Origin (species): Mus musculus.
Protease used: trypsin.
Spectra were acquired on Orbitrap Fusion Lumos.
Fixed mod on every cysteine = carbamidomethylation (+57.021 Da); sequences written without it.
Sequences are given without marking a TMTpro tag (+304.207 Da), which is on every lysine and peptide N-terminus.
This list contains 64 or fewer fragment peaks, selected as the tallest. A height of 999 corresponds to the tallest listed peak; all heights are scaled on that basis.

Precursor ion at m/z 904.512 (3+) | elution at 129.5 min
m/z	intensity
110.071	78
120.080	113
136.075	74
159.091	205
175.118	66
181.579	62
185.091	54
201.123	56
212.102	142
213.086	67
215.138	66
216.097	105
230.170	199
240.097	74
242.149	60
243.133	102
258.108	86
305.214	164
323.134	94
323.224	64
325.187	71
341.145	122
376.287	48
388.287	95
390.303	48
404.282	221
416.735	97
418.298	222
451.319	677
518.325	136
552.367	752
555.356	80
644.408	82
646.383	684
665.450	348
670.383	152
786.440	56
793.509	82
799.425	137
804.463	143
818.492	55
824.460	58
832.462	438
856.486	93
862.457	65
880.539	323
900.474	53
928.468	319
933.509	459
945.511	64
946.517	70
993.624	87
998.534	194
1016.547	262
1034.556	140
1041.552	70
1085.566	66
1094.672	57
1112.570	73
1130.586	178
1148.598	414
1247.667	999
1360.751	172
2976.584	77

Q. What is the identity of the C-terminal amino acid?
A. K = lysine.

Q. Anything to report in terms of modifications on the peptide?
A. No, none.

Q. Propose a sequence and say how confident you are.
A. VNQWTTNVLEQTLSQLTK (confident, 99%)

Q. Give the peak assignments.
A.
m/z 451.319: y1
m/z 552.367: y2
m/z 665.450: y3
m/z 793.509: y4
m/z 880.539: y5
m/z 993.624: y6
m/z 1094.672: y7
m/z 404.282: b1
m/z 518.325: b2
m/z 646.383: b3
m/z 832.462: b4
m/z 933.509: b5
m/z 1034.556: b6
m/z 1148.598: b7
m/z 1247.667: b8
m/z 1360.751: b9
m/z 1016.547: b6-H2O
m/z 1130.586: b7-H2O
m/z 376.287: a1
m/z 804.463: a4
m/z 201.123: internal LS
m/z 215.138: internal TL
m/z 216.097: internal TN
m/z 240.097: internal EQ-H2O
m/z 242.149: internal QL
m/z 243.133: internal LE
m/z 258.108: internal EQ
m/z 159.091: imm W
m/z 305.214: cleaved tag

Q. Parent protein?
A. Dynein light chain Tctex-type 1 (Dynlt1, P51807), residues 39 to 56; the same sequence is also encoded elsewhere (other genes: 3).

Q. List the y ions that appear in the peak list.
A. y1, y2, y3, y4, y5, y6 and y7.

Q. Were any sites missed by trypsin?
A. None present.